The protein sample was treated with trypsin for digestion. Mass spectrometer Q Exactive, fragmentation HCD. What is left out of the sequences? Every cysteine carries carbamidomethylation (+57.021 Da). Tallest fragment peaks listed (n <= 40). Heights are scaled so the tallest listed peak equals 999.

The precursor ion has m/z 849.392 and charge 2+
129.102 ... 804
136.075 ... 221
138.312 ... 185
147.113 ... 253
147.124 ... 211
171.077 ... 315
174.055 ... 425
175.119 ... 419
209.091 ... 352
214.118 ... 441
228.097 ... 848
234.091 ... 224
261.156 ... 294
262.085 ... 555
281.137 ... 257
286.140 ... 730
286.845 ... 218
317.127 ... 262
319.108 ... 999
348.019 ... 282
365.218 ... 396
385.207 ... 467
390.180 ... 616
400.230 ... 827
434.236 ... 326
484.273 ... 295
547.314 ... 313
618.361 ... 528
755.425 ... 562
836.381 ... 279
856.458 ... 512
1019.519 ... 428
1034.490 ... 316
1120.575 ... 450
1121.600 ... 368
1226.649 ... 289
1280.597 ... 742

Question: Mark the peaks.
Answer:
- immonium Y, 136.08
- y(1), 175.12
- a(2), 234.09
- b(2), 262.09
- internal CGV, 317.13
- b(3), 319.11
- y(4), 434.24
- y(5), 547.31
- y(6), 618.36
- y(7), 755.43
- y(8), 856.46
- y(9), 1019.52
- y(10), 1120.58
- y(11), 1280.60

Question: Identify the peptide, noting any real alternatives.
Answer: TCGVCTYTHALASTR
Confidence: firm, 99%

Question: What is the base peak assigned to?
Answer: At m/z 319.108: b(3), corresponding to the first 3 residues (TCG), charge 1+.

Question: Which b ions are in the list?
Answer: b2 and b3.

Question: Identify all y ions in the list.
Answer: y1, y4, y5, y6, y7, y8, y9, y10 and y11.